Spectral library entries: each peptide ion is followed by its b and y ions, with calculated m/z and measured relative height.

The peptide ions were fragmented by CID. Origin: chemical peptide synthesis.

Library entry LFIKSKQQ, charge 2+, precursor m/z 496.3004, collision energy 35
147.076 : 0.07 y_1
261.160 : 0.79 b_2
275.135 : 0.10 y_2
309.682 : 0.06 y_5++
366.224 : 0.80 y_6++
374.244 : 0.16 b_3
403.230 : 0.10 y_3
423.266 : 0.10 b_7++
439.758 : 0.64 y_7++
490.262 : 0.61 y_4
502.339 : 0.02 b_4
589.371 : 0.07 b_5
618.357 : 0.84 y_5
717.466 : 0.22 b_6
731.441 : 1.00 y_6
845.524 : 0.27 b_7
878.509 : 0.04 y_7

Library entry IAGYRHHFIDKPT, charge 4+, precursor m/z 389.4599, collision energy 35
185.128 : 0.02 b_2
328.172 : 0.02 b_8+++
360.700 : 0.02 y_6++
418.220 : 0.03 b_7++
429.229 : 0.03 y_7++
457.570 : 0.47 y_11+++
481.249 : 1.00 y_12+++
491.754 : 0.02 b_8++
573.324 : 0.02 y_5

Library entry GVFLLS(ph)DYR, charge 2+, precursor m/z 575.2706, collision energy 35
175.119 : 0.05 y_1
304.166 : 0.12 b_3
338.182 : 0.12 y_2
417.250 : 0.16 b_4
423.691 : 0.03 y_6++
453.209 : 0.09 y_3
497.226 : 0.51 y_7++
530.334 : 0.29 b_5
546.760 : 1.00 y_8++
620.208 : 0.20 y_4
697.332 : 0.02 b_6
733.292 : 0.21 y_5
812.359 : 0.06 b_7
846.376 : 0.12 y_6
975.422 : 0.03 b_8
993.444 : 0.08 y_7

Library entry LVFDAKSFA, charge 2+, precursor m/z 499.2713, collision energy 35
213.160 : 0.23 b_2
360.228 : 0.03 b_3
393.195 : 0.11 y_7++
442.729 : 0.08 y_8++
452.250 : 0.03 y_4
454.747 : 0.06 b_8++
475.255 : 0.04 b_4
523.287 : 0.05 y_5
546.292 : 0.02 b_5
638.314 : 0.10 y_6
674.387 : 0.01 b_6
761.419 : 0.01 b_7
785.383 : 1.00 y_7
884.451 : 0.03 y_8
908.488 : 0.04 b_8

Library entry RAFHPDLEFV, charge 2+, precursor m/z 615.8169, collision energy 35
265.155 : 0.07 y_2
362.680 : 0.13 b_6++
375.214 : 0.02 b_3
419.222 : 0.12 b_7++
428.714 : 0.03 y_7++
483.743 : 1.00 b_8++
502.248 : 0.02 y_8++
507.281 : 0.02 y_4
512.273 : 0.48 b_4
537.766 : 0.03 y_9++
557.277 : 0.89 b_9++
719.361 : 0.22 y_6
724.353 : 0.07 b_6
837.437 : 0.08 b_7
856.420 : 0.02 y_7
966.479 : 0.16 b_8

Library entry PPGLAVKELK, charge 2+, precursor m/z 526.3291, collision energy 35
195.113 : 0.02 b_2
252.134 : 0.01 b_3
260.197 : 0.29 y_2
344.224 : 0.01 y_6++
365.218 : 0.06 b_4
389.239 : 0.05 y_3
396.734 : 0.04 b_8++
400.766 : 0.02 y_7++
429.276 : 0.07 y_8++
436.255 : 0.06 b_5
453.276 : 0.11 b_9++
477.803 : 1.00 y_9++
517.334 : 0.95 y_4
535.324 : 0.09 b_6
616.403 : 0.07 y_5
663.419 : 0.15 b_7
687.440 : 0.11 y_6
792.461 : 0.35 b_8
800.524 : 0.03 y_7
857.545 : 0.11 y_8
905.545 : 0.27 b_9
954.598 : 0.20 y_9